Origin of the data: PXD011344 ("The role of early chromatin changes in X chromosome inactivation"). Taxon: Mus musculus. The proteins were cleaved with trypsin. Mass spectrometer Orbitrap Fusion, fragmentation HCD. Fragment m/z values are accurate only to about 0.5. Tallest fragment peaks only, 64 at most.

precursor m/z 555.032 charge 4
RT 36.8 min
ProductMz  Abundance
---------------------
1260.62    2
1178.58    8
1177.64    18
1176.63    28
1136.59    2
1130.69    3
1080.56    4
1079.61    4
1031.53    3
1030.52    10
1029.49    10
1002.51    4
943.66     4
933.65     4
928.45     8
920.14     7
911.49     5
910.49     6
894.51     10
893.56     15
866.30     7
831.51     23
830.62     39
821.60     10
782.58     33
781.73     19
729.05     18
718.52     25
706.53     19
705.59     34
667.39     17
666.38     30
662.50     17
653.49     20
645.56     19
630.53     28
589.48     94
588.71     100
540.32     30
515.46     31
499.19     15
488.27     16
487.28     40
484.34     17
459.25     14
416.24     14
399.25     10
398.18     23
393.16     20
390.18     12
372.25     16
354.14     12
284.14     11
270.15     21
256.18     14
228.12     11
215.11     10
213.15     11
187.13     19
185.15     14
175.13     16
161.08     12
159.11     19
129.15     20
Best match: SGSASPAPGDTLPWNLPKHER
Match confidence: firm, 99%
Other candidates: none found
Modified residues: none; Elemental formula: C97H149N29O31; Monoisotopic mass: 2216.0974 Da; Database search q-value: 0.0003; Measured neutral mass: 2216.099 Da; Order not fixed by the main ion series: S1-S5, G9-T11, N15-L16, P17-E20
Identified fragments: {"y1 +R": 175.13, "y5": 666.38, "y7 +NL": 893.56, "y8 +W": 1079.61, "y9 +P": 1176.63, "y9^2": 588.71, "y10^2 +L": 645.56, "y13^2 +GDT": 781.73, "y14^2 +P": 830.62, "y15^2 +A": 866.30, "b5": 390.18, "b6 +P": 487.28, "b11": 928.45, "y14-H2O^2": 821.60, "b5-H2O": 372.25, "b11-H2O": 910.49, "a6": 459.25, "y8^2 or b7-H2O": 540.32, "Imm-W": 159.11, "b6+i": 488.27, "y7+i": 894.51, "y9+i": 1177.64}